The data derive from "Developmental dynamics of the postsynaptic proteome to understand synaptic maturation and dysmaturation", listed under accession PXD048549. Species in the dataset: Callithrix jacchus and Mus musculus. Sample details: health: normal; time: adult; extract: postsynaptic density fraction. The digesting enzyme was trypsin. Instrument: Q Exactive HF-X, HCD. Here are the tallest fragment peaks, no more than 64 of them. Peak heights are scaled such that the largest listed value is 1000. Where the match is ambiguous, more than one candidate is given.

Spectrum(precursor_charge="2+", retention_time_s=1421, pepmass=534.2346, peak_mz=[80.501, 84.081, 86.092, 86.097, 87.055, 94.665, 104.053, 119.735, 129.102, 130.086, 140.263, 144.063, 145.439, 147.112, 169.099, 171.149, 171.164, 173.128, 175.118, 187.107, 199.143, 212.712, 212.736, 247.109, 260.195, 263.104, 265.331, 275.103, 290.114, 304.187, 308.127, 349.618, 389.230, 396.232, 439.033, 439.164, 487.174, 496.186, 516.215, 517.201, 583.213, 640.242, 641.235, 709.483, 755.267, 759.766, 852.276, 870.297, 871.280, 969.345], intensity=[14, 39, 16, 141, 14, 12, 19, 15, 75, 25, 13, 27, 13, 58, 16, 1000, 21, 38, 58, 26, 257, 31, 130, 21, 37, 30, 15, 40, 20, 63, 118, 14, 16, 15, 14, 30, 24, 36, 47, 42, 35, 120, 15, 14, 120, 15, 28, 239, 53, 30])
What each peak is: {"84.081": "K-NH3 immonium", "87.055": "N immonium", "104.053": "M immonium", "129.102": "y1-H2O", "130.086": "y1-NH3", "147.112": "y1", "171.149": "a2", "199.143": "b2", "290.114": "y2-H2O", "308.127": "y2", "439.164": "y3", "496.186": "y4", "583.213": "y5", "640.242": "y6", "852.276": "y8-NH3"}
Candidate sequences:
1. VVDNGSGMC[Carboxymethyl]K	85%
Chemical formula: C41H70N12O17S2; Calculated monoisotopic mass: 1066.4423 Da; Mass error: +11.5 ppm; Intensity explained: 57%; Measured neutral mass: 1066.455 Da; Peptide ends: one end was not made by the enzyme